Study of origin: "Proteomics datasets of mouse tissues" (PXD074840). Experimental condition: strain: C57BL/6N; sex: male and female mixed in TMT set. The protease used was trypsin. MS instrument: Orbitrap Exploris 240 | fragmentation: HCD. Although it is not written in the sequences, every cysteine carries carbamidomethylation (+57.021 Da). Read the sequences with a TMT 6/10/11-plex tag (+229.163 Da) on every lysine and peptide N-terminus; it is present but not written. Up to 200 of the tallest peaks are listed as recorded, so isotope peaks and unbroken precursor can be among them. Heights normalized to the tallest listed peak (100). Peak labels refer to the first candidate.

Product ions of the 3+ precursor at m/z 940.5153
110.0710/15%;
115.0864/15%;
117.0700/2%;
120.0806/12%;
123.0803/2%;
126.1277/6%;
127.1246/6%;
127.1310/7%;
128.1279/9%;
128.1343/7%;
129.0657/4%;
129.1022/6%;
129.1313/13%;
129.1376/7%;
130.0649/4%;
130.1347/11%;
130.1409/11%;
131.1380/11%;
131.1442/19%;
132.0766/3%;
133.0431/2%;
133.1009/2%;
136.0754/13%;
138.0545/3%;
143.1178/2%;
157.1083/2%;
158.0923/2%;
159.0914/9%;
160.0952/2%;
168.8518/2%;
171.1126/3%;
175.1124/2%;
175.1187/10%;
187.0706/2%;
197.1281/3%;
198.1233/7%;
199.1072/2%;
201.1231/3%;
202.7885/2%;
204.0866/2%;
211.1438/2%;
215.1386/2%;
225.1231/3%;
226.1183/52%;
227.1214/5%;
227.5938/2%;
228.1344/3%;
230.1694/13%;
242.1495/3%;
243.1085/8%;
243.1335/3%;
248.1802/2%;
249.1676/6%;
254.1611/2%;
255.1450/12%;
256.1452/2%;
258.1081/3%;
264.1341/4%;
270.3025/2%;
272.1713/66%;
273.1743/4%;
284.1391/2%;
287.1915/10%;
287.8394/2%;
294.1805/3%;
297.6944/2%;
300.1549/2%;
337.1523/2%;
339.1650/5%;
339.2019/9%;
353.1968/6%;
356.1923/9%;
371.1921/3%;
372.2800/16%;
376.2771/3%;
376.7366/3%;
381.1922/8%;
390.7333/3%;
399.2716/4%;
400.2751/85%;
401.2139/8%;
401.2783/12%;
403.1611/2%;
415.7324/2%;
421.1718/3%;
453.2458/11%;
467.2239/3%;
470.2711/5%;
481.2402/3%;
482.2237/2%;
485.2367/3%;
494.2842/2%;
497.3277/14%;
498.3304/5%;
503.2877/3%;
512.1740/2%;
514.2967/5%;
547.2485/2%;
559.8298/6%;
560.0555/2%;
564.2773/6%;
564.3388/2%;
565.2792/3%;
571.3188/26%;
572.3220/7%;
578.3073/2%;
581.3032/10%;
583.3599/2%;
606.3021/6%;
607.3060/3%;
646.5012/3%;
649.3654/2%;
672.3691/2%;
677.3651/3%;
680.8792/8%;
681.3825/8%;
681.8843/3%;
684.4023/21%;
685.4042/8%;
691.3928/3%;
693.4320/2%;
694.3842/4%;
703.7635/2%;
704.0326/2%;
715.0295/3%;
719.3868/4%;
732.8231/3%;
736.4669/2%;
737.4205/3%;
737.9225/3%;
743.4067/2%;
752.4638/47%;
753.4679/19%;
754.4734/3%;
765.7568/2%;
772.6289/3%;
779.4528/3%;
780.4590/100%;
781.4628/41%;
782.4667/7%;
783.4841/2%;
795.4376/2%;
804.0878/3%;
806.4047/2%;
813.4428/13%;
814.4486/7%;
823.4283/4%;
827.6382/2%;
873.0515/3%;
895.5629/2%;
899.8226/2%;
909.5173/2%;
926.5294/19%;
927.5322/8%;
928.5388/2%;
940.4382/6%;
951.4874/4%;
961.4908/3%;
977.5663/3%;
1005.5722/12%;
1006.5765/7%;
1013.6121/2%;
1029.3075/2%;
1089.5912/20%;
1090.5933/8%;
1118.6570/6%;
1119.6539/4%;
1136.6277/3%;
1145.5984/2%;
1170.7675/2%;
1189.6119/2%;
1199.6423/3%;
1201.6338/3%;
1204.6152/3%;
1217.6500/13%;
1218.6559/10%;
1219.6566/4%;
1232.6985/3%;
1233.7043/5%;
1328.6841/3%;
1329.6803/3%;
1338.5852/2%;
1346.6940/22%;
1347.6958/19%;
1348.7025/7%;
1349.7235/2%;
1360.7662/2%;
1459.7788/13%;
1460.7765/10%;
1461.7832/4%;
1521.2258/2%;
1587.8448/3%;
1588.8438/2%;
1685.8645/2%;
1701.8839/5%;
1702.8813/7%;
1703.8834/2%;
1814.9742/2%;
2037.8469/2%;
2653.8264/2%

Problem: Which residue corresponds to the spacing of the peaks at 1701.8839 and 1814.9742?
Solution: Delta = 113.0903; match: leucine or isoleucine (L/I) (residue mass 113.0841).

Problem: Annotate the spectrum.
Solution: 126.1277: tag reporter, 127.1246: tag reporter, 127.1310: tag reporter, 128.1279: tag reporter, 128.1343: tag reporter, 129.1313: tag reporter, 129.1376: tag reporter, 130.1347: tag reporter, 130.1409: tag reporter, 131.1380: tag reporter, 131.1442: tag reporter, 136.0754: Imm-Y, 143.1178: IG-CO internal, 157.1083: y1-H2O, 158.0923: y1-NH3, 159.0914: Imm-W, 160.0952: Imm-W M+1, 171.1126: IG internal, 175.1187: y1, 198.1233: PQ-CO internal, 211.1438: LP internal, 215.1386: LE-CO internal, 225.1231: LE-H2O internal, 226.1183: PQ internal, 227.1214: PQ internal M+1, 228.1344: LN internal, 230.1694: whole tag, 242.1495: QL internal, 243.1085: NQ internal, 243.1335: LE internal, 254.1611: y2-H2O, 255.1450: y2-NH3, 256.1452: PW-CO internal, 258.1081: EQ internal, 272.1713: y2, 273.1743: y2 M+1, 284.1391: PW internal, 287.1915: b1, 300.1549: EIG internal, 339.2019: PQL internal, 356.1923: QLN internal, 371.1921: QLE internal, 372.2800: a2, 381.1922: PPW internal, 400.2751: b2, 401.2139: y3, 401.2783: b2 M+1, 403.1611: EQY-H2O internal, 421.1718: EQY internal, 453.2458: PQLN internal, 485.2367: NQLE internal, 497.3277: b3, 498.3304: b3 M+1, 514.2967: y4, 571.3188: y5, 572.3220: y5 M+1, 581.3032: PQLNQ internal, 606.3021: PPWPQ internal, 607.3060: PPWPQ internal M+1, 684.4023: y6, 685.4042: y6 M+1, 694.3842: PQLNQL internal, 719.3868: PPWPQL internal, 752.4638: a5, 753.4679: a5 M+1, 754.4734: a5 M+2, 780.4590: b5, 781.4628: b5 M+1, 782.4667: b5 M+2, 795.4376: y7-H2O, 813.4428: y7, 814.4486: y7 M+1, 926.5294: y8, 927.5322: y8 M+1, 928.5388: y8 M+2, 1005.5722: b7, 1006.5765: b7 M+1, 1089.5912: y9, 1090.5933: y9 M+1, 1118.6570: b8, 1119.6539: b8 M+1, 1199.6423: y10-H2O, 1201.6338: y20-H2O(2+), 1217.6500: y10, 1218.6559: y10 M+1, 1219.6566: y10 M+2, 1232.6985: b9, 1233.7043: b9 M+1, 1328.6841: y11-H2O, 1329.6803: y11-H2O M+1, 1346.6940: y11, 1347.6958: y11 M+1, 1348.7025: y11 M+2, 1360.7662: b10, 1459.7788: y12, 1460.7765: y12 M+1, 1461.7832: y12 M+2, 1587.8448: y13, 1588.8438: y13 M+1, 1701.8839: y14, 1702.8813: y14 M+1, 1703.8834: y14 M+2, 1814.9742: y15

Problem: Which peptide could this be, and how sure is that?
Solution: GLPPWPQLNQLEQYLEIGLEPR (0.99)

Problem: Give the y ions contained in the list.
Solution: y1, y2, y3, y4, y5, y6, y7, y8, y9, y10, y11, y12, y13, y14 and y15.

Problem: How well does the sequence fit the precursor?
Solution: Using the theoretical m/z of 940.5146, one obtains an error of +0.7 ppm.